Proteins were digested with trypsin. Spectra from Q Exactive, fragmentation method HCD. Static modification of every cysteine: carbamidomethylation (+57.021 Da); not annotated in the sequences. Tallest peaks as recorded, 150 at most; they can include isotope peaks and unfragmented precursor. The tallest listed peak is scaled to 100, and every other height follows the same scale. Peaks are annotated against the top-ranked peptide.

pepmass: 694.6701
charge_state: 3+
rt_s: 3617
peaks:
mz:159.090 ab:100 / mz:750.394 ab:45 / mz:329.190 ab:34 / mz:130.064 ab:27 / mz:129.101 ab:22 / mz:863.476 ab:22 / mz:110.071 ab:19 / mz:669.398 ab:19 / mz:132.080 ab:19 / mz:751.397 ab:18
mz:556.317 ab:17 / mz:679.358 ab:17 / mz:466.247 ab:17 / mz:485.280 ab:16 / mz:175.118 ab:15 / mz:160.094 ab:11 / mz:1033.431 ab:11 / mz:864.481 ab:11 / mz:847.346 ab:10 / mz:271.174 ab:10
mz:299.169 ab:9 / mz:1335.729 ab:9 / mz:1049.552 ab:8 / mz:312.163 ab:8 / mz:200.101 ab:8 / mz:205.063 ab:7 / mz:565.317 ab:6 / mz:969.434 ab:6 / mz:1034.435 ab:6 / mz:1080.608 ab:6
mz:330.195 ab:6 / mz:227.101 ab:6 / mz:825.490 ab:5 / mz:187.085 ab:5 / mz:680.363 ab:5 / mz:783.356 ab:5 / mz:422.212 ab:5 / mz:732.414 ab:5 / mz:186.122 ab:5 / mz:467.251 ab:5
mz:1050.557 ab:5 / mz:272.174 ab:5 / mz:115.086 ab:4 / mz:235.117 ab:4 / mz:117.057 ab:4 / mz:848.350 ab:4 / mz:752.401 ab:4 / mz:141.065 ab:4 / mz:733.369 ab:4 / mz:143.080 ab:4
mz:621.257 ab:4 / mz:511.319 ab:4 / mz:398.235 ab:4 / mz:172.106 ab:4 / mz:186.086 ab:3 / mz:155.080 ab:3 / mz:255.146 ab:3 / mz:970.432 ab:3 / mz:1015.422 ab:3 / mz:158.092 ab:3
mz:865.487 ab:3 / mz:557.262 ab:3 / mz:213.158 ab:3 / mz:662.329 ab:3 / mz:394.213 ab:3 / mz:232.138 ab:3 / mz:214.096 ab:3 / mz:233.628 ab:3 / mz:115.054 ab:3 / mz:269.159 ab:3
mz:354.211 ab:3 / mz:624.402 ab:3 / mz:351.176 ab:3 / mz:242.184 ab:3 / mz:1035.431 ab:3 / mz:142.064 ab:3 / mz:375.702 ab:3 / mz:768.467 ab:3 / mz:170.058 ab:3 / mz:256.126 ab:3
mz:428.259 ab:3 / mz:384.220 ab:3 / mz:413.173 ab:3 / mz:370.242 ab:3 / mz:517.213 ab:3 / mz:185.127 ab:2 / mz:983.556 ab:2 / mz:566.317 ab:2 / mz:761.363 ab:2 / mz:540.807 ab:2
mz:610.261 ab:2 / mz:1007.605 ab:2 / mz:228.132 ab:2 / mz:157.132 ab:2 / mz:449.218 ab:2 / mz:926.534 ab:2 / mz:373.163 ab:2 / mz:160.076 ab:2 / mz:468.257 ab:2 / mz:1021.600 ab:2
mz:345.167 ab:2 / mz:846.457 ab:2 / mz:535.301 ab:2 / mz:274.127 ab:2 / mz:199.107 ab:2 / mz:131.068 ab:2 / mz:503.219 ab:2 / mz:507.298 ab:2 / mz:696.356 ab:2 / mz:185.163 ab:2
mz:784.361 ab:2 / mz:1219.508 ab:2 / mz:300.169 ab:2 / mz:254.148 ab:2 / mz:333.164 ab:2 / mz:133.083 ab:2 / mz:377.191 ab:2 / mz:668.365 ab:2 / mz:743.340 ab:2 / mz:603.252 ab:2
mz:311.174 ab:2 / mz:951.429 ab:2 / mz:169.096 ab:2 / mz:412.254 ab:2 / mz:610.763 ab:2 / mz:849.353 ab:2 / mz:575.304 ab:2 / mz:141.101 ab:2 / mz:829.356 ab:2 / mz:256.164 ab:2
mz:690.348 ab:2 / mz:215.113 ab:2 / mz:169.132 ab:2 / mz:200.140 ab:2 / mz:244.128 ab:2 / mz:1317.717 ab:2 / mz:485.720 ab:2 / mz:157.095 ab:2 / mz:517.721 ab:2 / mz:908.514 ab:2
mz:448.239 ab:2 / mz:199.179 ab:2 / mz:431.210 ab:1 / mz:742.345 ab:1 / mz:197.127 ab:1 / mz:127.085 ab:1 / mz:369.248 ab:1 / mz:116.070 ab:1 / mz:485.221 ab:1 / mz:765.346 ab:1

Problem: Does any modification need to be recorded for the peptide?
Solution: Yes, modified as follows: oxidation on M1.

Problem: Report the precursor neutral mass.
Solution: It is 2080.988 Da, since (m/z − 1.00728) × 3 gives that value.

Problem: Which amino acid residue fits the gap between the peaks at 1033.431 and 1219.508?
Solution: The spacing comes out at 186.077. That corresponds to tryptophan (W), residue mass 186.079.

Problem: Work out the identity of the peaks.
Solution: 175.118 -> y1+ +R, 232.138 -> y2+ +G, 329.190 -> y3+ +P, 466.247 -> y4+ +H, 233.628 -> y4++, 565.317 -> y5+ +V, 679.358 -> y6+ +N, 750.394 -> y7+ +A, 375.702 -> y7++, 863.476 -> y8+ +I, 1049.552 -> y9+ +W, 205.063 -> b2+ +M[Oxidation]G, 621.257 -> b7+, 847.346 -> b9+ +PE, 1033.431 -> b10+ +W, 1219.508 -> b11+ +W, 610.261 -> b11++, 158.092 -> y1-NH3+, 215.113 -> y2-NH3+, 312.163 -> y3-NH3+, 448.239 -> y4-H2O+, 449.218 -> y4-NH3+, 662.329 -> y6-NH3+, 733.369 -> y7-NH3+, 846.457 -> y8-NH3+, 141.065 -> b2-CH4SO+, 557.262 -> b7-CH4SO+, 603.252 -> b7-H2O+, 783.356 -> b9-CH4SO+, 969.434 -> b10-CH4SO+, 1015.422 -> b10-H2O+, 127.085 -> int. PG-CO, 155.080 -> int. PG, 157.132 -> int. IA-CO, 185.127 -> int. IA, 186.086 -> int. AN, 186.122 -> int. GK, 199.107 -> int. PE-CO, 227.101 -> int. PE, 235.117 -> int. HP, 272.174 -> int. WI-CO, 299.169 -> int. IAN, 300.169 -> int. WI, 345.167 -> int. WW-CO, 351.176 -> int. NVH, 373.163 -> int. WW, 398.235 -> int. IANV, 422.212 -> int. ANVH, 110.071 -> imm. H, 159.090 -> imm. W, 160.094 -> imm. W iso1, 330.195 -> y3+ iso1, 467.251 -> y4+ iso1, 468.257 -> y4+ iso2, 566.317 -> y5+ iso1, 610.763 -> b11++ iso1, 680.363 -> y6+ iso1, 751.397 -> y7+ iso1, 752.401 -> y7+ iso2, 784.361 -> b9-CH4SO+ iso1, 848.350 -> b9+ iso1, 849.353 -> b9+ iso2, 864.481 -> y8+ iso1, 865.487 -> y8+ iso2, 970.432 -> b10-CH4SO+ iso1, 1034.435 -> b10+ iso1, 1035.431 -> b10+ iso2, 1050.557 -> y9+ iso1

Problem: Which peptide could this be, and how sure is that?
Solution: M[Oxidation]GSGKGSPEWWIANVHPGR
Est. probability: 99%
Other contenders: nothing close

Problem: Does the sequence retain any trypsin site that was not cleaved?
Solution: 1 missed: after K5.